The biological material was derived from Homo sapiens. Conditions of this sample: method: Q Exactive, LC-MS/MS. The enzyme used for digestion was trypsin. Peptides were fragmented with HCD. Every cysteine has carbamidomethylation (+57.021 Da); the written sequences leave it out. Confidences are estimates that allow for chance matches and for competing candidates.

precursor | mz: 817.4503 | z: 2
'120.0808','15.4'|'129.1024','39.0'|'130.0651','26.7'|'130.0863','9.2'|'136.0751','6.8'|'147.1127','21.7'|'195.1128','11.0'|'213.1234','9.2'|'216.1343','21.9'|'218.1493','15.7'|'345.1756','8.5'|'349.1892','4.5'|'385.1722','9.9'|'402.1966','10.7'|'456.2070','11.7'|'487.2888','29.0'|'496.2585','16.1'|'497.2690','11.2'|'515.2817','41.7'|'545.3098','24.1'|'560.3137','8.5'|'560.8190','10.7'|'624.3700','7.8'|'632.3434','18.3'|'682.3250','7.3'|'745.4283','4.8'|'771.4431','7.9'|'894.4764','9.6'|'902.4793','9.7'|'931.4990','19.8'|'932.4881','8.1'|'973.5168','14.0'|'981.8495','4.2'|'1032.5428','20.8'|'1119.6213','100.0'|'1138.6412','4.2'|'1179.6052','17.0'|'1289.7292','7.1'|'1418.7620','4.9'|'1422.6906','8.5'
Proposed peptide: SKEGIPKLVADFMAK (0.99)
PTMs: none | Elemental formula: C74H124N18O21S | Intensity explained: 65% | Cleavages seen: 10 of 14 | Protein: All-trans-retinol dehydrogenase [NAD(+)] ADH1B (ADH1B, P00325) | Location: 325-339 | Taxon: Homo sapiens | Precursor neutral mass: 1632.886 Da | Residues whose order the peaks leave open: S1-K2, P6-K7, L8-V9, A10-D11
Assignments: y10 = 1119.62 | b5 = 515.28 | y1-H2O = 129.10 | a5 = 487.29 | b2 = 216.13 | y1 = 147.11 | y4 = 496.26 | y2 = 218.15 | imm F = 120.08 | b5-H2O = 497.27 | b11-H2O++ = 560.82 | b4 = 402.20 | b4-NH3 = 385.17 | y8 = 894.48 | y1-NH3 = 130.09 | y10++ = 560.31 | b3 = 345.18 | internal-PKLVAD = 624.37 | y6 = 682.33 | y12 = 1289.73 | y13 = 1418.76 | y3 = 349.19 | b11 = 1138.64